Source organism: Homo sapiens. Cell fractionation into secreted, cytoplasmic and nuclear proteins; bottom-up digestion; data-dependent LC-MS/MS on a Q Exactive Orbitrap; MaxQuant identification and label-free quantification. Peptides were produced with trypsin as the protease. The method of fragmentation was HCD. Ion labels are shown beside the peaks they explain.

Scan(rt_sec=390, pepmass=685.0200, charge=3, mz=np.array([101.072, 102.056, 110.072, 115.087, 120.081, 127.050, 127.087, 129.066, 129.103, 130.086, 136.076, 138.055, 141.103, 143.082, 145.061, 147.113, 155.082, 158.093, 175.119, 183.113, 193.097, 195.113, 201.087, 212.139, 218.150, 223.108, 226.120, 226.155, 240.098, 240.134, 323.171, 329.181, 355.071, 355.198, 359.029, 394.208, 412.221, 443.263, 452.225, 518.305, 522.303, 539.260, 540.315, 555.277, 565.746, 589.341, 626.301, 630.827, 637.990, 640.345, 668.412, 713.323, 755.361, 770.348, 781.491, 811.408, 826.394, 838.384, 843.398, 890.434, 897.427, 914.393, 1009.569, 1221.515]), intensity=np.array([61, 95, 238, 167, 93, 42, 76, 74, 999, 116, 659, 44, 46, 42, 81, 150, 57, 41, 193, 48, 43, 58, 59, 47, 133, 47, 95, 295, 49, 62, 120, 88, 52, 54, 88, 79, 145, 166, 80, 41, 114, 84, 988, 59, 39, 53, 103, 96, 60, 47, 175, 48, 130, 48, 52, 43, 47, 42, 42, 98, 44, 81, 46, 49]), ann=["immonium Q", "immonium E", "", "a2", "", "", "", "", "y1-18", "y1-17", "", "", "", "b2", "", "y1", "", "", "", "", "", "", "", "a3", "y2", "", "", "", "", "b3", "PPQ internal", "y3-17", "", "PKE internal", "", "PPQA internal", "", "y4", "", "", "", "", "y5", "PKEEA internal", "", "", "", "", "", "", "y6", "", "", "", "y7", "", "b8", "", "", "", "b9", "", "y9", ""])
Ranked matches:
- AAPKEEAEAM(ox)NNLKPPQAK, confident
Modifications: oxidation on M10
Molecular formula: C87H145N25O30S
Explained intensity: 49%
Cleavages seen: 11 of 18
Protein match: Ashwin (C2orf49, Q9BVC5)
Protein positions: 205-223
Measured neutral mass: 2052.038 Da